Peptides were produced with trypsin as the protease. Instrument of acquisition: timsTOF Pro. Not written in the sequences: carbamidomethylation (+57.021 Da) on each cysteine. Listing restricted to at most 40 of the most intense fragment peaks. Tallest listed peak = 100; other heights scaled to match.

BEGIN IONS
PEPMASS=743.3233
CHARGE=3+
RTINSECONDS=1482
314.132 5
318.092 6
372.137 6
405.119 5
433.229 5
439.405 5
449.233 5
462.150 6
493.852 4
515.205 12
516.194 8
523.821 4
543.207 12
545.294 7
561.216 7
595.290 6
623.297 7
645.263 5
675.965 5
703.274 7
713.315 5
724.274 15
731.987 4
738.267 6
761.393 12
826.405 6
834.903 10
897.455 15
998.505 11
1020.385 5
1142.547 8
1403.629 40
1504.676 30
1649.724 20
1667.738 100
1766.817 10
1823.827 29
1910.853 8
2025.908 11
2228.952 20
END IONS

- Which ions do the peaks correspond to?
  - 545.294: y4
- 897.455: y7
- 449.233: y7²⁺
- 998.505: y8
- 1142.547: y10
- 1403.629: y12
- 1504.676: y13
- 1667.738: y14
- 1766.817: y15
- 1823.827: y16
- 1910.853: y17
- 2025.908: y18
- 675.965: y18³⁺
- 318.092: b3
- 405.119: b4
- 462.150: b5
- 561.216: b6
- 724.274: b7
- 1649.724: y14-H2O
- 543.207: b6-H2O

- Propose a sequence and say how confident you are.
  SDDSGVYTCTGSTHSQLEQR
Estimated confidence: high, 99%
Close rivals: none